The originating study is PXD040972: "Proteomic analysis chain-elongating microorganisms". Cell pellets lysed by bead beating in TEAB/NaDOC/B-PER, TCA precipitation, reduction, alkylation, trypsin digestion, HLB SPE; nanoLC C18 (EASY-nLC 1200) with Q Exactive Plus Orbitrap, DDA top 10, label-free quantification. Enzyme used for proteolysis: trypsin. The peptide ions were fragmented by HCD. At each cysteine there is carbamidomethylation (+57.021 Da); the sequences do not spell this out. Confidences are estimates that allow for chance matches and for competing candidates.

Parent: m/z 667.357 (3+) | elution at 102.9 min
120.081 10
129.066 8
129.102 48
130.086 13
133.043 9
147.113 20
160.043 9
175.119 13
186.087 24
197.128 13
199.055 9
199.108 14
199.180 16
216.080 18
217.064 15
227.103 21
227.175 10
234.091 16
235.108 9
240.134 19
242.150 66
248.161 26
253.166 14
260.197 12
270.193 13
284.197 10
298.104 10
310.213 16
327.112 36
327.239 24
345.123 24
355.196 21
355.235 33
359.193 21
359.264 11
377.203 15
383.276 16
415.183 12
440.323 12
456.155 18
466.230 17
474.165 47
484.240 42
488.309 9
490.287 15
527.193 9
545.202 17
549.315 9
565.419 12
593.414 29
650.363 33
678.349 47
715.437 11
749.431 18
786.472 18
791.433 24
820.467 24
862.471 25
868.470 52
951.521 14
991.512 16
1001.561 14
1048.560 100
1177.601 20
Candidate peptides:
* LRLPLCDMSQANLEVLK 90%
Modifications: only the fixed ones
Elemental formula: C86H150N24O26S2
Calculated monoisotopic mass: 1999.0595 Da
Backbone bonds with an ion: 11 of 16
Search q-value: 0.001
Residues whose order the peaks leave open: L1-R2, P4-L5, C6-D7, S9-Q10, N12-L13
Peaks accounted for: 868.47 [b7+], 129.10 [y1-H2O+], 593.41 [b5+], 147.11 [y1+], 786.47 [y7+], 383.28 [b3+], 1001.56 [y9+], 253.17 [b2-NH3+], 130.09 [y1-NH3+], 270.19 [b2+], 260.20 [y2+], 565.42 [a5+], 359.26 [y3+], 715.44 [y6+], 133.04 [imm. C(cam)], 488.31 [y4+]
Likely also present: AGILLPEKEPMAVTNFIR (3+, m/z 667.04): 129.07 [b2+], 175.12 [y1+], 242.15 [b3+], 355.24 [b4+], 549.32 [y4+], 650.36 [y5+], 749.43 [y6+], 820.47 [y7+], 1048.56 [y9+], 1177.60 [y10+]